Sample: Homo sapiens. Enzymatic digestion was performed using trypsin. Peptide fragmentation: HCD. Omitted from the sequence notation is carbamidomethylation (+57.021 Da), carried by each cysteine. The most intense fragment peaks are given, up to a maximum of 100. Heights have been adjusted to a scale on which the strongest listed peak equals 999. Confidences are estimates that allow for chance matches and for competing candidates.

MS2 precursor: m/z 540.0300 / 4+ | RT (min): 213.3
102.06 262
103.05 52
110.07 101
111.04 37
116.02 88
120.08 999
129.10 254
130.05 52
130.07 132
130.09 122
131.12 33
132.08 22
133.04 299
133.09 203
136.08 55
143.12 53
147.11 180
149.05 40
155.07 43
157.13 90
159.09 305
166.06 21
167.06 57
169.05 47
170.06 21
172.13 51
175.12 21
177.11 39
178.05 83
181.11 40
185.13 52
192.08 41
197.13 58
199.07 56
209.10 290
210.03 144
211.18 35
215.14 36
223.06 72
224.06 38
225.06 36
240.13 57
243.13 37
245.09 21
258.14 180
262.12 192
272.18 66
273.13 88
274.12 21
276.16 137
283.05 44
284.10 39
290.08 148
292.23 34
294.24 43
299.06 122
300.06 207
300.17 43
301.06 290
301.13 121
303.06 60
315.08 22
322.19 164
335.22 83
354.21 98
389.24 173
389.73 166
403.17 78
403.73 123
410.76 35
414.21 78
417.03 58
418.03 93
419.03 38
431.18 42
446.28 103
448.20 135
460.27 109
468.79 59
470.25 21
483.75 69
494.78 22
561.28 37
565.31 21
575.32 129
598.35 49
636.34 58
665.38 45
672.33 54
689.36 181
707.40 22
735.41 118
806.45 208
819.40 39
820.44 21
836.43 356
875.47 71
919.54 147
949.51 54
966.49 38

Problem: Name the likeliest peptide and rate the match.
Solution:
1. AHIKDAVALCELFNWLEK (0.90)

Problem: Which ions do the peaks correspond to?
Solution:
mz,ion
102.06,Imm-E
110.07,Imm-H
120.08,Imm-F
129.10,y1-H2O
130.09,y1-NH3
133.04,Imm-C(cam)
147.11,y1
157.13,int(AL-CO)
159.09,Imm-W
181.11,a2
185.13,int(AL)
209.10,b2
215.14,int(EL-CO)
243.13,int(EL)
258.14,y2-H2O
262.12,int(FN)
272.18,int(WL-CO)
273.13,int(NW-CO)
274.12,int(LC)
276.16,y2
290.08,int(CE)
300.17,int(WL)
301.13,int(NW)
322.19,b3
389.24,y3
403.17,int(LCE)
403.73,b8++
414.21,int(NWL)
448.20,int(FNW)
460.27,b9++
561.28,int(LFNW)
565.31,b5
575.32,y4
636.34,b6
672.33,y5-NH3
689.36,y5
735.41,b7
806.45,b8
819.40,y6-NH3
836.43,y6
919.54,b9
949.51,y7

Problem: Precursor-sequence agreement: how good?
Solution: A theoretical m/z of 540.0345 puts the error at -8.3 ppm.

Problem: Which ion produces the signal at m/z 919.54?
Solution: At m/z 919.54: b9, corresponding to the first 9 residues (AHIKDAVAL), charge 1+.